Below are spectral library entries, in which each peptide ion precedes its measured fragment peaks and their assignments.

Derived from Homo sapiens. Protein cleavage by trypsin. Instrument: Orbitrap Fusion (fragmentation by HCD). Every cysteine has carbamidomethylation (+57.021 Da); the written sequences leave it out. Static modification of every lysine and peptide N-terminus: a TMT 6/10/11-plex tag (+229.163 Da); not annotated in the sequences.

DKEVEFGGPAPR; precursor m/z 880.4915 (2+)
Masse 230.170 Int. 100.0 <whole tag>
Masse 1602.850 Int. 95.7
Masse 708.394 Int. 47.7 <y11(2+)>
Masse 255.145 Int. 46.8 <y2-NH3>
Masse 660.861 Int. 41.3 <b8(2+)>
Masse 175.118 Int. 36.2 <y1>
Masse 701.374 Int. 33.4 <y7>
Masse 1601.845 Int. 27.7
Masse 1059.609 Int. 24.7 <b5>
Masse 1586.809 Int. 21.8
Masse 871.985 Int. 21.8 <p-NH3(2+)>
Masse 1585.840 Int. 19.9 <b11>
Masse 301.208 Int. 19.0
Masse 1258.656 Int. 18.1
Masse 1415.777 Int. 17.5 <y11>
Masse 1320.724 Int. 16.7 <b8>
Masse 272.172 Int. 16.7 <y2>
Masse 831.505 Int. 16.6 <b3>
Masse 345.195 Int. 16.2 <b1>
Masse 929.489 Int. 16.2 <y9>
Masse 248.179 Int. 15.0
Masse 872.468 Int. 14.3
Masse 744.908 Int. 14.2 <b10(2+)>
Masse 1362.609 Int. 14.0
Masse 1584.809 Int. 13.5
Masse 1530.808 Int. 13.2
Masse 226.256 Int. 13.1
Masse 273.211 Int. 13.0
Masse 930.517 Int. 12.8
Masse 1488.799 Int. 12.6 <b10>
Masse 530.307 Int. 12.5
Masse 440.259 Int. 12.0 <y4>
Masse 188.159 Int. 11.6
Masse 212.139 Int. 11.5
Masse 158.092 Int. 10.8 <y1-NH3>
Masse 803.498 Int. 10.7 <a3>
Masse 1261.628 Int. 10.5
Masse 157.132 Int. 9.8
Masse 400.274 Int. 9.7
Masse 1607.771 Int. 9.6
Masse 795.379 Int. 9.6
Masse 802.926 Int. 9.4
Masse 730.907 Int. 9.4
Masse 1263.709 Int. 9.0 <b7>
Masse 497.278 Int. 8.6 <y5>
Masse 801.923 Int. 8.5
Masse 304.162 Int. 8.4
Masse 1058.529 Int. 8.2 <y10>
Masse 1417.755 Int. 8.2 <b9>
Masse 480.257 Int. 8.1 <y5-NH3>
Masse 1206.671 Int. 7.9 <b6>
Masse 226.286 Int. 7.8
Masse 155.126 Int. 7.8
Masse 738.357 Int. 7.8
Masse 1031.605 Int. 7.7 <a5>
Masse 1132.514 Int. 7.6
Masse 1532.734 Int. 7.6
Masse 176.159 Int. 7.5
Masse 186.153 Int. 7.5
Masse 175.156 Int. 7.3
Masse 376.277 Int. 7.2
Masse 1531.792 Int. 7.1
Masse 1264.696 Int. 6.9
Masse 632.345 Int. 6.7 <b7(2+)>
Reliability: very strong